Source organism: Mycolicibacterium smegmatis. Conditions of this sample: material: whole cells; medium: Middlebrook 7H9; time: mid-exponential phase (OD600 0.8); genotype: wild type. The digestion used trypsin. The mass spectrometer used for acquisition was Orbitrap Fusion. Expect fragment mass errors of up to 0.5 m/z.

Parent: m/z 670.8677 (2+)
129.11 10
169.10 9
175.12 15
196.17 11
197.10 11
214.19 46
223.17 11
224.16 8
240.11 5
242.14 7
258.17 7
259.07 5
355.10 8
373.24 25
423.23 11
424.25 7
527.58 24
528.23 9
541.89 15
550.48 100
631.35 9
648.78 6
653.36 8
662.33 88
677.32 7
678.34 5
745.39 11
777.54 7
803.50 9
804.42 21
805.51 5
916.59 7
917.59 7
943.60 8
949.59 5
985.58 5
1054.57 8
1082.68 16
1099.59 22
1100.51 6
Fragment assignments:
- y1, 175.12
- a2, 214.19
- b2, 242.14
- y6++, 373.24
- y10++, 550.48
- precursor-H2O++, 662.33
- y6, 745.39
- y9-NH3, 985.58
- y10-NH3, 1082.68
- y10, 1099.59
- y10 M+1, 1100.51
Proposed peptides:
#1 QIPAADATLRER	0.90
Elemental formula: C56H97N19O19 | Precursor error: +0.0 ppm | Matched intensity: 57% | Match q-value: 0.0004 | From protein: D-3-phosphoglycerate dehydrogenase (serA, I7FJ29) | Protein's organism: Mycolicibacterium smegmatis | Precursor neutral mass: 1339.721 Da | Order taken from the database: Q1-I2, P3-D6, A7-E11